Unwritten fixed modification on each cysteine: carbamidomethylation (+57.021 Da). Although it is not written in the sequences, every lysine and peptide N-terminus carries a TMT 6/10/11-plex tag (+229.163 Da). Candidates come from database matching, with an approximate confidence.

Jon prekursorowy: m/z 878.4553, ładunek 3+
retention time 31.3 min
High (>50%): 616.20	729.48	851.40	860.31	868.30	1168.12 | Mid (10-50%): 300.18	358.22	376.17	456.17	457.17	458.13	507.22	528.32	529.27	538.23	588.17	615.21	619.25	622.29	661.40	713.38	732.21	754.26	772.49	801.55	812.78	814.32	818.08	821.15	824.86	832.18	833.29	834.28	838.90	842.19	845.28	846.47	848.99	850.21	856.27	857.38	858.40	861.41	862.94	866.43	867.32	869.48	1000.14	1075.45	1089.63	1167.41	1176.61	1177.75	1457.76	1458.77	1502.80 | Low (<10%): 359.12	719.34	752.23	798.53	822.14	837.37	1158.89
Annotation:
300.18	y3
456.17	y4
619.25	y5
529.27	b3
857.38	b14^2
1089.63	b18^2
1167.41	b19^2
851.40	b6-NH3
729.48	y13^2 or b12^2
1176.61	y10 or b9
1457.76	y13 or b12
Hits:
1) TPTPQNPPNPPSQQSTLYRPPS: high, 90%
Share of listed intensity explained: 29%; Cleavages seen: 5 of 21; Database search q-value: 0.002; Protein match: Protein sidekick-2 (SDK2, Q58EX2); Measured neutral mass: 2632.344 Da; Peptide ends: one end was not made by the enzyme

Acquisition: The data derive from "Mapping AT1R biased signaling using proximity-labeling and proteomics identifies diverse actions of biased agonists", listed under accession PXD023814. Taxon: Homo sapiens. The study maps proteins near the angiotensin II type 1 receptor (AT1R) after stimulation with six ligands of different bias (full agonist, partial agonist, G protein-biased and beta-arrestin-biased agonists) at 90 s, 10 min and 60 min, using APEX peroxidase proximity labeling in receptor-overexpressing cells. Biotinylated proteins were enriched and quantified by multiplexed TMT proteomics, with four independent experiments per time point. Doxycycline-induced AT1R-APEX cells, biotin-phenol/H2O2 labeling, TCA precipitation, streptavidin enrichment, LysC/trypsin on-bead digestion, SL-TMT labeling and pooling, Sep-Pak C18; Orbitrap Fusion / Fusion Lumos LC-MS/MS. The sample: material: cells (streptavidin-enriched proximity-labeled proteins); genotype: doxycycline-inducible AT1R-APEX overexpression; extract: biotin-streptavidin enrichment; method: TMT multiplexed labeling, Orbitrap. Enzyme: trypsin. Fragmented using CID. The fragment scans are low resolution (about ±0.5 m/z).